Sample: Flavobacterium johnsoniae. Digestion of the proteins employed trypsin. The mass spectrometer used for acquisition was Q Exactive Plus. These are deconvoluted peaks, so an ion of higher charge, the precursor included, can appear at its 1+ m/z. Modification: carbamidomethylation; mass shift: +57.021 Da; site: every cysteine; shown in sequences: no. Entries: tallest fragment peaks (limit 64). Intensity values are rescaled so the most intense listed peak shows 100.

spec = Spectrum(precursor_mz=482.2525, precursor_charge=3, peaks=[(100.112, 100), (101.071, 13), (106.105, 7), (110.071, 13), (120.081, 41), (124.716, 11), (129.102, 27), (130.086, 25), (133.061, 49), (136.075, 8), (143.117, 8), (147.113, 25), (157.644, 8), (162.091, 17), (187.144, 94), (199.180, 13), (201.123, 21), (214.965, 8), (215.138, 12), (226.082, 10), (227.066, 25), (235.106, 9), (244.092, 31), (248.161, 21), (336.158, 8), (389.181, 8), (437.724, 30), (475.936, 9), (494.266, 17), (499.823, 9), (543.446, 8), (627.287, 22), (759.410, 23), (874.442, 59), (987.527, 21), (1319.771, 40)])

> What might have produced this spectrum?
1. DQTIIDFNHITK, high

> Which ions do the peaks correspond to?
{"imm Q": 101.071, "imm H": 110.071, "imm F": 120.081, "y1-H2O+": 129.102, "y1-NH3+": 130.086, "y1+": 147.113, "internal-TI-CO": 187.144, "internal-TI": 215.138, "b2-H2O+": 226.082, "b2-NH3+": 227.066, "b2+": 244.092, "y2+": 248.161, "y7++": 437.724, "y8++": 494.266, "y6+": 759.410, "y7+": 874.442, "y8+": 987.527}

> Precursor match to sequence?
The mass error is -0.1 ppm, as the calculated m/z is 482.2525.

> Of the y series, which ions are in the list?
y1, y2, y6, y7 and y8.

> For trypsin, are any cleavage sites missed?
It has none.

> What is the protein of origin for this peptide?
GlcNAc-PI de-N-acetylase (SAMN05444388_11021, A0A1M5SIW9), residues 596 to 607; it is shared, with other genes numbering 1.